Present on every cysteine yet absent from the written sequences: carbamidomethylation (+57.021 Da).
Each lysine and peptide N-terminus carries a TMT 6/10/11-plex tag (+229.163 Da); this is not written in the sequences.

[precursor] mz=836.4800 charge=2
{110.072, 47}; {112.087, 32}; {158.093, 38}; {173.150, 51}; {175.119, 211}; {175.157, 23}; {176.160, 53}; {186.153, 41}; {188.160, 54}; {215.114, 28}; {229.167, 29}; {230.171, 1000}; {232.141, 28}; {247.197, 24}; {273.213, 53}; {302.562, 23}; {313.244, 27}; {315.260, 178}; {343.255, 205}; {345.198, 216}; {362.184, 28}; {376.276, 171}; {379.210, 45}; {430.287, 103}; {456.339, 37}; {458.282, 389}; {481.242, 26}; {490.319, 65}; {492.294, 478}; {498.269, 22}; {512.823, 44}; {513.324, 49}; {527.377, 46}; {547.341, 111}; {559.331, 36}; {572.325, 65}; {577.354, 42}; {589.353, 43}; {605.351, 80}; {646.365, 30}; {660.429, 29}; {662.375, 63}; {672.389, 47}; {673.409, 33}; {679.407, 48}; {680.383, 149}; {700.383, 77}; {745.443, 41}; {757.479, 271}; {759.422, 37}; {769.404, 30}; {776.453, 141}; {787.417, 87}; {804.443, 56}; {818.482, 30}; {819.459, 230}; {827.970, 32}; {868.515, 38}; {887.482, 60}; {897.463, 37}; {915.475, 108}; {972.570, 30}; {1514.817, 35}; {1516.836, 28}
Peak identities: 230.171 whole tag; 315.260 a1; 343.255 b1; 376.276 y1; 430.287 a2; 458.282 b2; 490.319 y2; 547.341 y3; 572.325 b3; 660.429 y4; 672.389 a4; 700.383 b4; 757.479 y5; 759.422 a5; 769.404 b5-H2O; 787.417 b5; 827.970 p-NH3 2+; 868.515 y6-NH3; 887.482 a6; 897.463 b6-H2O; 915.475 b6; 972.570 y7
Peptide call: IDNQSQPLGNK
Confidence: 99%
Modifications: only the fixed ones | Elemental formula: C66[13C]8H124N18[15N]2O23 | Explained intensity: 53% | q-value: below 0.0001 | Protein: Tropomodulin-1 (Tmod1, P49813) | Protein positions: 287-297 | Precursor neutral mass: 1670.945 Da | Order not shown by the fragments: none

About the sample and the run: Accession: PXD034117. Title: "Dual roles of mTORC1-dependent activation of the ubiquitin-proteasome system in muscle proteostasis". Sample species: Mus musculus. The sample: material: skeletal muscle. The protein sample was treated with trypsin for digestion. The mass spectrometer used for acquisition was Q Exactive HF.